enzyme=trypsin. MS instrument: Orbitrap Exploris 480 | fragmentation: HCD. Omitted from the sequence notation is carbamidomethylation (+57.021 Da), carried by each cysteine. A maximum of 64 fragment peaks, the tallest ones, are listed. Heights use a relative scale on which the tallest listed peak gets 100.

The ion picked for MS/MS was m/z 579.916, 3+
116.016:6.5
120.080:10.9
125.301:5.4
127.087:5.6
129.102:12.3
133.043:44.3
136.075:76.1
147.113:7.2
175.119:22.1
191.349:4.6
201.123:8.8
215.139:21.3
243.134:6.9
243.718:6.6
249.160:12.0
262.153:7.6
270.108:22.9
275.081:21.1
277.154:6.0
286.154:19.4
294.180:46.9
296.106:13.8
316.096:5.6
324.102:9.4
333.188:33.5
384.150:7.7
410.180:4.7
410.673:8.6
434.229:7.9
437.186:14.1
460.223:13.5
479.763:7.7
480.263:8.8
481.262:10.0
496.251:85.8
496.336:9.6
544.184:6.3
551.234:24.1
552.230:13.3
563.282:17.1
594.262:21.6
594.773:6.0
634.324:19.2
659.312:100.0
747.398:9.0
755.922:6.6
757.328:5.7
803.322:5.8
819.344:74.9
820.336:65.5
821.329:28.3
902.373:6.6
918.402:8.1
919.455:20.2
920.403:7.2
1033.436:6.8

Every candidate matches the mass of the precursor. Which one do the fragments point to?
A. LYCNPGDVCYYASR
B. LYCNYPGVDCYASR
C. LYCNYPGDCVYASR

A, sequence LYCNPGDVCYYASR. Match counts for b and y ions: 14 for A, 8 for B and 8 for C.

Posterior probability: 0.99
Peak annotations:
* 133.04 = immonium C(cam)
* 136.08 = immonium Y
* 175.12 = y1
* 249.16 = a2
* 262.15 = y2
* 270.11 = internal PGD
* 275.08 = internal CN
* 277.15 = b2
* 296.11 = internal YC-CO
* 324.10 = internal YC
* 333.19 = y3
* 384.15 = internal NPGD
* 410.18 = y6++
* 437.19 = b3
* 496.25 = y4
* 551.23 = b4
* 594.26 = y10++
* 659.31 = y5
* 819.34 = y6
* 820.34 = b7
* 902.37 = b8-NH3
* 918.40 = y7
* 1033.44 = y8